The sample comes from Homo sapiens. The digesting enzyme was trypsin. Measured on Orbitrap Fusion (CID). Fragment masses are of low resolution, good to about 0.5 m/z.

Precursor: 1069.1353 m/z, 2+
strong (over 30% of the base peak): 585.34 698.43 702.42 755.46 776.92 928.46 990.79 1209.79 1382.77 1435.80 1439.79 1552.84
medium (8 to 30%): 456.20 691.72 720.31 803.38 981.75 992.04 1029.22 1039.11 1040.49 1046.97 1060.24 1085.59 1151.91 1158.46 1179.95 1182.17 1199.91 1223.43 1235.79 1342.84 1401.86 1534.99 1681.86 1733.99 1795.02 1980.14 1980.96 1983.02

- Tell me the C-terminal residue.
  R (arginine).

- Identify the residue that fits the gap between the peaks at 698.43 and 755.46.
  The observed gap, 57.03, agrees with the residue mass of glycine (G), 57.02.

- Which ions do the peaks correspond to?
  585.34: b3 | 698.43: b4 | 702.42: y6 | 720.31: y11++ | 755.46: b5 | 776.92: y12++ | 803.38: b11++ | 928.46: y8 | 1060.24: precursor-H2O++ | 1209.79: b7 | 1382.77: y10 | 1435.80: b9 | 1439.79: y11 | 1534.99: b10 | 1552.84: y12 | 1681.86: y13 | 1733.99: b12 | 1795.02: y14

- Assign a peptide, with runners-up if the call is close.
  [TMT6plex]-LLELGPK[TMT6plex]PEVAQQTR (90%)